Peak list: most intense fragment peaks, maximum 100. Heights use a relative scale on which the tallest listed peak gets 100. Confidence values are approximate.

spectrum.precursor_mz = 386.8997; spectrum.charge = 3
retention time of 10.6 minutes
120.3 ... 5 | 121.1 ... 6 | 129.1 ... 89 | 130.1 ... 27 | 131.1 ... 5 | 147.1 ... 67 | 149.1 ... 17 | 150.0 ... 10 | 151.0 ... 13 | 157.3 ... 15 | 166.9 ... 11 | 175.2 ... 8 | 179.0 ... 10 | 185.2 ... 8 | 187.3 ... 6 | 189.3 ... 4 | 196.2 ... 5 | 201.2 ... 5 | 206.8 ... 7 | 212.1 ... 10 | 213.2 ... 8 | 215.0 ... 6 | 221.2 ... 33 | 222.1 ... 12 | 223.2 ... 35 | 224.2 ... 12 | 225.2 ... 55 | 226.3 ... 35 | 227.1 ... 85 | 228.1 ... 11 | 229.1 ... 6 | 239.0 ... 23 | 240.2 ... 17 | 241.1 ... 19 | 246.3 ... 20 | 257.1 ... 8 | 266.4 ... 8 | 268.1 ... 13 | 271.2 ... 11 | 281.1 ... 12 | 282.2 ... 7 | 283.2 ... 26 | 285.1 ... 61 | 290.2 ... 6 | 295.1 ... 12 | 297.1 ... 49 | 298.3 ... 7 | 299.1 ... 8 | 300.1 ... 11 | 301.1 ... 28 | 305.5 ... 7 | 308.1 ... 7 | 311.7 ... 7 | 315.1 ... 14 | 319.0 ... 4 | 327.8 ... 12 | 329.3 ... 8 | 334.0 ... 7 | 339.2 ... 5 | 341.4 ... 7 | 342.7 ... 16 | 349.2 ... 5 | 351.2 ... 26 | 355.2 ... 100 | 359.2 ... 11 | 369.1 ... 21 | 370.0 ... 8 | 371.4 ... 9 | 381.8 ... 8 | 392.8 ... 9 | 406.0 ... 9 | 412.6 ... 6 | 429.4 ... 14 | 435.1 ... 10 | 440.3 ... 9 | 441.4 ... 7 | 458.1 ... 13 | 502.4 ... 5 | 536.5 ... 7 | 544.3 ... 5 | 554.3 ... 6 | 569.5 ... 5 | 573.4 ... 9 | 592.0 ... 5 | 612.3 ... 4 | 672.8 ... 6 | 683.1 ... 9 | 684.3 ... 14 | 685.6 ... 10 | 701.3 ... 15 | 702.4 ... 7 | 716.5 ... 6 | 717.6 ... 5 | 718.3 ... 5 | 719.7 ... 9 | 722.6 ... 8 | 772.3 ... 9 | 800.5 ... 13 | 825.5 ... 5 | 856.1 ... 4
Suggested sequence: KRATEDVLVK
How sure: confident, 99%
Not ruled out: n/a
Chemical formula: C50H91N15O16
Calculated mass: 1157.6768 Da
Mass error: +0.4 ppm
Intensity explained: 22%
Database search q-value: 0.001
Protein: Calsyntenin-1 (CLSTN1, O94985)
Organism: Homo sapiens
Ion assignments:
147.1 → y1 +K
246.3 → y2 +V
359.2 → y3 +L
573.4 → y5 +DV
285.1 → b2 +KR
701.3 → b6
351.2 → b6++
800.5 → b7 +V
129.1 → y1-H2O
339.2 → b3-NH3
440.3 → y4-H2O or b4-NH3

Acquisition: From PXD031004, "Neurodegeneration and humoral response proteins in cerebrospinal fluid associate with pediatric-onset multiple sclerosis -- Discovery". The sample was obtained from Homo sapiens. Sample conditions: material: cerebrospinal fluid; time: first demyelinating attack. Proteins were subjected to digestion with trypsin. The mass spectrometer was Orbitrap Fusion. Fragment tolerance: 0.5 m/z.